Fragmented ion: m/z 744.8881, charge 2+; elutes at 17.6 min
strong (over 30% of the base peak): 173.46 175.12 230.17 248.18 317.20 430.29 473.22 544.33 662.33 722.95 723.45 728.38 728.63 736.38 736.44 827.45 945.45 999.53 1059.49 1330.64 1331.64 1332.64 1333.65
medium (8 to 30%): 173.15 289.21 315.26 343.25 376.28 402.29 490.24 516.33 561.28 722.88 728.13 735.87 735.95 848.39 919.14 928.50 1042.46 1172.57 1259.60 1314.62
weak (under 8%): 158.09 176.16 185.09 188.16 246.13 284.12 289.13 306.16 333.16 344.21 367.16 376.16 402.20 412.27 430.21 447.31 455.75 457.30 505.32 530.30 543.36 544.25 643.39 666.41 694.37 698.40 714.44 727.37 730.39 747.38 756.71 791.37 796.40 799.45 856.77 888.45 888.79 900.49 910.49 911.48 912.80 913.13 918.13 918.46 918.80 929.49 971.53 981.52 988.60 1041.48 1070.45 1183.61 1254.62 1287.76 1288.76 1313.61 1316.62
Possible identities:
1. (tmt)-SINPGETAPSMR: 0.99
Chemical formula: C59[13C]4H106N17[15N]O21S
Calculated monoisotopic mass: 1487.7605 Da
Precursor error: +0.8 ppm
Bond coverage: 10 of 11
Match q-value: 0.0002
From protein: Gamma-secretase subunit APH-1B (APH1B, Q8WW43)
Residues: 103-114
Protein's organism: Homo sapiens
Residues whose order the peaks leave open: P9-S10
What each peak is: y1-NH3 (158.09), y1 (175.12), int. PS (185.09), cleaved tag (230.17), int. PGE (284.12), y2-NH3 (289.13), a1 (289.21), y2 (306.16), b1 (317.20), y3-NH3 (376.16), a2 (402.29), b2-H2O (412.27), b2 (430.29), y4 (490.24), a3 (516.33), y5-NH3 (544.25), b3 (544.33), y5 (561.28), y6 (662.33), b5 (698.40), precursor-NH3^2 (736.38), y7 (791.37), a6 (799.45), b6 (827.45), y8 (848.39), b7-H2O (910.49), b7-H2O+i (911.48), y9 (945.45), a8 (971.53), b8-H2O (981.52), b8 (999.53), y10-H2O (1041.48), y10-NH3 (1042.46), y10 (1059.49), y11 (1172.57), b10 (1183.61)

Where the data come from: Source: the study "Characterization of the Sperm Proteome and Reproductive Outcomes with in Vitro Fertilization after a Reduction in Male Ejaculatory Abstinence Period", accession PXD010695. Sample organism: Homo sapiens. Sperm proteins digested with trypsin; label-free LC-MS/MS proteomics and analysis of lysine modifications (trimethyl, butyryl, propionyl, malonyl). Sample details: material: sperm from semen; clinical group: normal. Digested with trypsin. Run on Orbitrap Fusion, fragmented with HCD.